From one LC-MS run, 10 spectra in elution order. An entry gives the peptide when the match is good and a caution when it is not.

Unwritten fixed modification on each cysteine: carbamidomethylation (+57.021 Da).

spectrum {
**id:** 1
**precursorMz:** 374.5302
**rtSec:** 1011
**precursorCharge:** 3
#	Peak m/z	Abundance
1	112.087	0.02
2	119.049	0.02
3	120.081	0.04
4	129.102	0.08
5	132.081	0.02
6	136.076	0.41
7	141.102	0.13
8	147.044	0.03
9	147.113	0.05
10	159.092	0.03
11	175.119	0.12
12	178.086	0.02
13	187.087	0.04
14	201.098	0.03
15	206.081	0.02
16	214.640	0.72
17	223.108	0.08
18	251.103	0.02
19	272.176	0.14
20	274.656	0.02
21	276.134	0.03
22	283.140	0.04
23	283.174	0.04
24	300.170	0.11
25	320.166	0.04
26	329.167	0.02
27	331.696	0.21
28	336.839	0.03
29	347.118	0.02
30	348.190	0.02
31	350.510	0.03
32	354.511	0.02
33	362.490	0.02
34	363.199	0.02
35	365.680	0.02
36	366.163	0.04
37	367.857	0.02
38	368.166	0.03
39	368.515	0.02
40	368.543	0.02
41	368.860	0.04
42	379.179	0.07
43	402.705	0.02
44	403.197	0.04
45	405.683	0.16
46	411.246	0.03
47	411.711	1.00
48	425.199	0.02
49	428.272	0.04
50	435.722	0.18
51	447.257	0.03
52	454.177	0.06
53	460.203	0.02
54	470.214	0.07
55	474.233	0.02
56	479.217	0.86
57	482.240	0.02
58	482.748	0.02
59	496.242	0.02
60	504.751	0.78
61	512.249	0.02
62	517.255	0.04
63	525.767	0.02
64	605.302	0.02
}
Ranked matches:
1. LWCPHPRR - 0.99
Observed mass: 1120.569 Da
Explained peaks: {"imm. R-NH3": 112.087, "imm. W": 159.092, "y1": 175.119, "y3²⁺": 214.640, "a2": 272.176, "y4-NH3²⁺": 274.656, "b2": 300.170, "y5²⁺": 331.696, "int WC": 347.118, "y6-NH3²⁺": 403.197, "y3-NH3": 411.246, "y6²⁺": 411.711, "y3": 428.272, "b3": 460.203, "b7²⁺": 474.233, "y7-NH3²⁺": 496.242, "y7²⁺": 504.751}

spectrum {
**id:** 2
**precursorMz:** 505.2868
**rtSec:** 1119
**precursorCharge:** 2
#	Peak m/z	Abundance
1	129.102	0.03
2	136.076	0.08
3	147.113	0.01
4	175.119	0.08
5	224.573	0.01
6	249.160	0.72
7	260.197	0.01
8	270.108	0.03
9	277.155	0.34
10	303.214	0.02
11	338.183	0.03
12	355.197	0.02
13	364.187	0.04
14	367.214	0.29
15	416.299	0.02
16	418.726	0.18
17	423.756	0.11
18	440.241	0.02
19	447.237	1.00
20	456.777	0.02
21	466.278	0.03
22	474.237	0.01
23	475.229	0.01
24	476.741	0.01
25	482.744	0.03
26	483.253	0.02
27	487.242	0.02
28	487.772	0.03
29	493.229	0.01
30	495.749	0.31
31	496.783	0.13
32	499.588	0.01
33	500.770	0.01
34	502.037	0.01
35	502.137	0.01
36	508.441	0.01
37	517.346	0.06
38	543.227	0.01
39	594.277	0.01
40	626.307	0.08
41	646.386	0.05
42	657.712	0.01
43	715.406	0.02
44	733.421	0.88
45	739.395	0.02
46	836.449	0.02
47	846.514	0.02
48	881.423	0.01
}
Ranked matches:
1. YISETLKR - 0.99
Observed mass: 1008.559 Da
Explained peaks: {"imm. Y": 136.076, "y1": 175.119, "a2": 249.160, "b2": 277.155, "y2": 303.214, "b3": 364.187, "y6²⁺": 367.214, "y3": 416.299, "y7²⁺": 423.756, "b4": 493.229, "y4": 517.346, "b5": 594.277, "y5": 646.386, "y6-H2O": 715.406, "y6": 733.421}

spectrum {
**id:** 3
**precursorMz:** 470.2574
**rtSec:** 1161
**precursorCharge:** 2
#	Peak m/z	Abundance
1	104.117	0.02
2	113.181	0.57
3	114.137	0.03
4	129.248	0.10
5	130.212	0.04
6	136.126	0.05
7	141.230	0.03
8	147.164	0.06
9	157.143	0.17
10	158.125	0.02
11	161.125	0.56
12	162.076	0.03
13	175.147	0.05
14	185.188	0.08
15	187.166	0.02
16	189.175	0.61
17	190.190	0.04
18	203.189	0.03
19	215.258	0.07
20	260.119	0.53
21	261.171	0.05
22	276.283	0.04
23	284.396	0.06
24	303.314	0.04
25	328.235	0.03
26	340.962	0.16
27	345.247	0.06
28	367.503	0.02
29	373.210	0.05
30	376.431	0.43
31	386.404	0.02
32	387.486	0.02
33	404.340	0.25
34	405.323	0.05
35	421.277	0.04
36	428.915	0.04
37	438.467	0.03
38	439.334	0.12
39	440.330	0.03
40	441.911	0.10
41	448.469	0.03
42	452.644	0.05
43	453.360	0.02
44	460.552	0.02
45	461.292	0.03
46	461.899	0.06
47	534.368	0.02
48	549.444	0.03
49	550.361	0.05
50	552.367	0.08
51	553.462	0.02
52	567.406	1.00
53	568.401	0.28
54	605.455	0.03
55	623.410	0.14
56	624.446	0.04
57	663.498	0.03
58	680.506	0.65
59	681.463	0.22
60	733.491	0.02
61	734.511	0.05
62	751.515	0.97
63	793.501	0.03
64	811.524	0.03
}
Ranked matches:
1. GMALYTRK - 0.60
2. other - 0.40
Observed mass: 938.500 Da
Explained peaks: -

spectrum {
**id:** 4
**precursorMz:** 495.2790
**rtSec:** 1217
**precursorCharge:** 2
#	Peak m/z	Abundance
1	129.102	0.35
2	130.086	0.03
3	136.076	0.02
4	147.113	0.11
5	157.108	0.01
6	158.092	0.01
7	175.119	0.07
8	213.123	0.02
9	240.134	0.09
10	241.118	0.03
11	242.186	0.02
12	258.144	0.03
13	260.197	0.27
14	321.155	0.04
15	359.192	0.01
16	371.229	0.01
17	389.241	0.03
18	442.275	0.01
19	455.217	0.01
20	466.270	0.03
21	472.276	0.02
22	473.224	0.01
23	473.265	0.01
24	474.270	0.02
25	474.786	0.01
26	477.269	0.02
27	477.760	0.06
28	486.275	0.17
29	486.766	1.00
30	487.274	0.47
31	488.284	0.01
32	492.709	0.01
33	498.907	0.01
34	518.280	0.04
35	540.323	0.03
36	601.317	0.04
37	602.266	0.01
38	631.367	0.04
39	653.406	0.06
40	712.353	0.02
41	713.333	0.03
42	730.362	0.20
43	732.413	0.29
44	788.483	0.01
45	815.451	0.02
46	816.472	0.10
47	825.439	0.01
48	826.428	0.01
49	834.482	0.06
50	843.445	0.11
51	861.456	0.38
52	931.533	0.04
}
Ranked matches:
1. KETLEELK - 0.99
Observed mass: 988.543 Da
Explained peaks: {"y1-H2O": 129.102, "y1-NH3": 130.086, "y1": 147.113, "b2-H2O": 240.134, "b2-NH3": 241.118, "y2-H2O": 242.186, "b2": 258.144, "y2": 260.197, "b3": 359.192, "y3-H2O": 371.229, "y3": 389.241, "b4": 472.276, "int ETLE": 473.224, "parent-H2O²⁺": 486.275, "parent-NH3²⁺": 486.766, "y4": 518.280, "b5": 601.317, "y5": 631.367, "b6-H2O": 712.353, "b6-NH3": 713.333, "b6": 730.362, "y6": 732.413, "a7": 815.451, "b7-H2O": 825.439, "b7": 843.445, "y7": 861.456}

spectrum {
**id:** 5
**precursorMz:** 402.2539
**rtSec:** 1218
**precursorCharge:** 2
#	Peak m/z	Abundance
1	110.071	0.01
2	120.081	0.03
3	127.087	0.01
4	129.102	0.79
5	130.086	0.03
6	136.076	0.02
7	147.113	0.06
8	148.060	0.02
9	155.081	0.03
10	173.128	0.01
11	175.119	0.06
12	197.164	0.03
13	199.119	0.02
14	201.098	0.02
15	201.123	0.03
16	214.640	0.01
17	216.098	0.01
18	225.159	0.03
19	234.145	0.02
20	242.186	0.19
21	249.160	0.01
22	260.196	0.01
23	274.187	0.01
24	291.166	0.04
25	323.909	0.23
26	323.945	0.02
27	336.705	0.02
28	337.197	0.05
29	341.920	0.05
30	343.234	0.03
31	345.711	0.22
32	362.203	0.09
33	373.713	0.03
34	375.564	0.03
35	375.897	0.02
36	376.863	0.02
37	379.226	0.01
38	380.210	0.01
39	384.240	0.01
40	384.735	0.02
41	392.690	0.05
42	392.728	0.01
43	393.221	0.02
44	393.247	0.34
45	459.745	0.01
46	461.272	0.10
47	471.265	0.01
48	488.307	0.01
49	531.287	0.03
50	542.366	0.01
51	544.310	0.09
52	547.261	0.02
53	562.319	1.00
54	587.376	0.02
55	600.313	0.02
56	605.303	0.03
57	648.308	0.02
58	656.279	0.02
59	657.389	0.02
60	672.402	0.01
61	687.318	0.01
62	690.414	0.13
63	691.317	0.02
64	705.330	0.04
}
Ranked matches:
1. LKTVAGSK - 0.99
Observed mass: 802.493 Da
Explained peaks: {"y1-H2O": 129.102, "y1-NH3": 130.086, "y1": 147.113, "int TV-CO": 173.128, "int TV": 201.123, "int AGS": 216.098, "b2-NH3": 225.159, "y2": 234.145, "b2": 242.186, "y3": 291.166, "y7-H2O²⁺": 336.705, "y7-NH3²⁺": 337.197, "b3": 343.234, "y7²⁺": 345.711, "y4": 362.203, "parent-H2O²⁺": 393.247, "y5": 461.272, "y6-H2O": 544.310, "y6": 562.319, "b7": 657.389, "y7-H2O": 672.402, "y7": 690.414}

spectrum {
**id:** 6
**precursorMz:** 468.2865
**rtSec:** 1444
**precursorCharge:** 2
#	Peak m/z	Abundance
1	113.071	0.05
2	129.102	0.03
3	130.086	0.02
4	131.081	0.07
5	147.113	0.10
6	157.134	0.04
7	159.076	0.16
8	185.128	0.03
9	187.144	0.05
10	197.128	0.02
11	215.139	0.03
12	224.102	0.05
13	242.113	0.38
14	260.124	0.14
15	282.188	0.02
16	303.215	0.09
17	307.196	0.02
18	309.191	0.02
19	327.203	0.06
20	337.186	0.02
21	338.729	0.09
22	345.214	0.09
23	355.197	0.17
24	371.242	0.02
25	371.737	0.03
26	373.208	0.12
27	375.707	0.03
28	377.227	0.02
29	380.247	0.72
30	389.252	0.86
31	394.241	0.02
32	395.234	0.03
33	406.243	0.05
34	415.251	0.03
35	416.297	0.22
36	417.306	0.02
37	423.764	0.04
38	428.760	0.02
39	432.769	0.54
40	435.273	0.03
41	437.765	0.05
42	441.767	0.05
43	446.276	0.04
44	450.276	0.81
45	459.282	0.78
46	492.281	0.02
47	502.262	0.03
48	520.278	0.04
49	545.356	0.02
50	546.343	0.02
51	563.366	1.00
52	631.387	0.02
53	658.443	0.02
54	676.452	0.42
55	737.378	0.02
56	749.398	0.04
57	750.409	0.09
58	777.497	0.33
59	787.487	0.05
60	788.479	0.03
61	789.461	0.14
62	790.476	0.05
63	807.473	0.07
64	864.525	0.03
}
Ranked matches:
1. ASTIFLRK - 0.99
Observed mass: 934.558 Da
Explained peaks: {"y1-H2O": 129.102, "y1-NH3": 130.086, "a2": 131.081, "y1": 147.113, "b2": 159.076, "int TI-CO": 187.144, "int TI-H2O": 197.128, "int TI": 215.139, "b3-H2O": 242.113, "b3": 260.124, "y4²⁺": 282.188, "y2": 303.215, "y5²⁺": 338.729, "a4": 345.214, "b4-H2O": 355.197, "b4": 373.208, "y6-H2O²⁺": 380.247, "y6²⁺": 389.252, "b7²⁺": 395.234, "y3": 416.297, "y7-H2O²⁺": 423.764, "y7²⁺": 432.769, "parent-H2O²⁺": 459.282, "a5": 492.281, "b5-H2O": 502.262, "b5": 520.278, "y4-H2O": 545.356, "y4-NH3": 546.343, "y4": 563.366, "y5": 676.452, "y6": 777.497, "b7": 789.461, "y7": 864.525}

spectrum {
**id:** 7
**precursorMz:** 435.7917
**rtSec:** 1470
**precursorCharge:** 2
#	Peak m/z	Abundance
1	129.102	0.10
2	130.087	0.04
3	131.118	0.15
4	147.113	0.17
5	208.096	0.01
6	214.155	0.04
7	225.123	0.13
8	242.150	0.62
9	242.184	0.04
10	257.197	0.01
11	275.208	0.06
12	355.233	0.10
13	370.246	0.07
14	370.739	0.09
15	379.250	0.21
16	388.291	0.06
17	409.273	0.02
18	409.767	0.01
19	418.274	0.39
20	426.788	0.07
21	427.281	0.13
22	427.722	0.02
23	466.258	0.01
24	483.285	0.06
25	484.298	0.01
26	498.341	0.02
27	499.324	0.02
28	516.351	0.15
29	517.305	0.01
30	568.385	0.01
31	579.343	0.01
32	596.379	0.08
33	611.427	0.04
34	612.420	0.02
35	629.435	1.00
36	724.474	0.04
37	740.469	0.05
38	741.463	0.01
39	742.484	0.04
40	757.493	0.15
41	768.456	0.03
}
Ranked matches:
1. LQLQLKK - 0.99
Observed mass: 869.569 Da
Explained peaks: {"y1-H2O": 129.102, "y1-NH3": 130.087, "y1": 147.113, "a2": 214.155, "b2-NH3": 225.123, "b2": 242.150, "int LK": 242.184, "y2-H2O": 257.197, "y2": 275.208, "b3": 355.233, "int QLK": 370.246, "y6-NH3²⁺": 370.739, "y6²⁺": 379.250, "y3": 388.291, "parent-H2O²⁺": 426.788, "parent-NH3²⁺": 427.281, "y4-H2O": 498.341, "y4-NH3": 499.324, "y4": 516.351, "a5": 568.385, "b5": 596.379, "y5": 629.435, "b6": 724.474, "y6-NH3": 740.469, "y6": 757.493}

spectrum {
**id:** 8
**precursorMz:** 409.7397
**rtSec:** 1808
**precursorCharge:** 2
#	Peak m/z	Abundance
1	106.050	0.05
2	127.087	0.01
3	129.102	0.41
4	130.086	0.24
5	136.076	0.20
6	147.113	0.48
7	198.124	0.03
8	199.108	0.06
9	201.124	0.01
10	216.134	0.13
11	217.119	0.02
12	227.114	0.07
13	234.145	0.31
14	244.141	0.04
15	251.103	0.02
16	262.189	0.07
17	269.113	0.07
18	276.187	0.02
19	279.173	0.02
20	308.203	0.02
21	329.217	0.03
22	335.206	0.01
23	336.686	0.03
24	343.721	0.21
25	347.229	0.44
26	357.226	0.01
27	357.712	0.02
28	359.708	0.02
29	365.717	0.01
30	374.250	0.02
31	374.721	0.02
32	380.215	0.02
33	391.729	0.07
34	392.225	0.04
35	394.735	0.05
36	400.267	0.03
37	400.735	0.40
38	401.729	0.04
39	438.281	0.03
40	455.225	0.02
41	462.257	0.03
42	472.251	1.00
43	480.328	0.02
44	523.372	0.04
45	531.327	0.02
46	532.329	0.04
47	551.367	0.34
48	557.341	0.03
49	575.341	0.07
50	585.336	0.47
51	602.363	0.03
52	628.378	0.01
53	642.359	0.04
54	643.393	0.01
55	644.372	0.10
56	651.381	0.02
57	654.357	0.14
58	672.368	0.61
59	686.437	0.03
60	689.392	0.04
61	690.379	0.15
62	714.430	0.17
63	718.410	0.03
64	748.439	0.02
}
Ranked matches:
1. SRIDLSK - 0.98
Observed mass: 817.465 Da
Explained peaks: {"y1-H2O": 129.102, "y1-NH3": 130.086, "y1": 147.113, "int LS": 201.124, "y2-H2O": 216.134, "y2-NH3": 217.119, "b2-NH3": 227.114, "y2": 234.145, "b2": 244.141, "y3-H2O": 329.217, "b6²⁺": 336.686, "y3": 347.229, "b3": 357.226, "y6-NH3²⁺": 357.712, "parent-H2O²⁺": 400.735, "b4-NH3": 455.225, "y4": 462.257, "b4": 472.251, "a5": 557.341, "y5": 575.341, "b5": 585.336, "a6": 644.372, "b6-H2O": 654.357, "b6": 672.368}

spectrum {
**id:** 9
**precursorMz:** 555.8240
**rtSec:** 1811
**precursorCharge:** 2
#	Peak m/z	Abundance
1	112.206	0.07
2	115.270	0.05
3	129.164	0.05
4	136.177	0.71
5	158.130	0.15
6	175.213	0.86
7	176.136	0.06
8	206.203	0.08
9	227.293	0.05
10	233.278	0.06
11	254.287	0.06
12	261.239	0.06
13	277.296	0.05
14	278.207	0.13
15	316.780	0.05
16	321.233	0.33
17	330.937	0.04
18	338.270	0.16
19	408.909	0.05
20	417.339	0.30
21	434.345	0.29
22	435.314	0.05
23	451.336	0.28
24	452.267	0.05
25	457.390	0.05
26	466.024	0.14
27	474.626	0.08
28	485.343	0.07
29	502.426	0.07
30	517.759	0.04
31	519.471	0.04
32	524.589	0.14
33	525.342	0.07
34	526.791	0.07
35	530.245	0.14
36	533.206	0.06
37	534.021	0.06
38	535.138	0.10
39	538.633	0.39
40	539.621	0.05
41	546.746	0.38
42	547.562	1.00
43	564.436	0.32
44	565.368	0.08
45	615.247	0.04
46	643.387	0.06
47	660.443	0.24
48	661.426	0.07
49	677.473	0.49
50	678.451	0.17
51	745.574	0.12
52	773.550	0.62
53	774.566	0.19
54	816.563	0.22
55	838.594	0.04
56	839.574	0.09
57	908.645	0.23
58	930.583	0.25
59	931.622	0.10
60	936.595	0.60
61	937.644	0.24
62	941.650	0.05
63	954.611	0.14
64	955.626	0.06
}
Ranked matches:
1. YNRLLLYR - 0.60
2. other - 0.40
Observed mass: 1109.633 Da
Explained peaks: -

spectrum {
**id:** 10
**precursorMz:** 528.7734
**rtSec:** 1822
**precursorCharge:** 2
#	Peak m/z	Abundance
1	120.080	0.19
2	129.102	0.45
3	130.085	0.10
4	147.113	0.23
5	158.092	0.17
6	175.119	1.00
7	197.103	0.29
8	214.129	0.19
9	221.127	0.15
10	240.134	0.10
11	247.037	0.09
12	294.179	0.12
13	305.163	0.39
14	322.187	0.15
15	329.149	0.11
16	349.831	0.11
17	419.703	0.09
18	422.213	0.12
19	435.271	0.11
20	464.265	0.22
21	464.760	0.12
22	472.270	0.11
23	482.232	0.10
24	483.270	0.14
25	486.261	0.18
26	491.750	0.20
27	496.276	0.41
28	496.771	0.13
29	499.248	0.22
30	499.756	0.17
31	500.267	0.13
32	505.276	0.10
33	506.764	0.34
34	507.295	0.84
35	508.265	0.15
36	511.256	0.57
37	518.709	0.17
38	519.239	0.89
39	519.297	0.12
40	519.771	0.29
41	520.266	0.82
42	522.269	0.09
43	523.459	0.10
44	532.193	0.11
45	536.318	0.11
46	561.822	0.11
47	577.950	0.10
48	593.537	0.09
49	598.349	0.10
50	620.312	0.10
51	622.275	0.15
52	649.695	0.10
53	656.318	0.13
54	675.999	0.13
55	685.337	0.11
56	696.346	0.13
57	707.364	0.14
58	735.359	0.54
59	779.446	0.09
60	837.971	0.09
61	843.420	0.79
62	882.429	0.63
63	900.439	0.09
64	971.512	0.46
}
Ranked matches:
1. GRFCTIFR - 0.99
Observed mass: 1055.532 Da
Explained peaks: {"imm. F": 120.080, "y1-NH3": 158.092, "y1": 175.119, "b2-NH3": 197.103, "b2": 214.129, "y2-NH3": 305.163, "y2": 322.187, "y6²⁺": 422.213, "y3": 435.271, "y7-NH3²⁺": 491.750, "y7²⁺": 500.267, "y4-NH3": 519.297, "parent-H2O²⁺": 519.771, "y4": 536.318, "b5": 622.275, "y5": 696.346, "a6": 707.364, "b6": 735.359, "y6": 843.420, "b7": 882.429}

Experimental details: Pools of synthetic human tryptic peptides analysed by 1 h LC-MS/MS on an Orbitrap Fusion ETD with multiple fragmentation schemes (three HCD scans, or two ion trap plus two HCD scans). Recorded for this sample: run type: standard. The data were collected using HCD fragmentation. Origin: chemical peptide synthesis.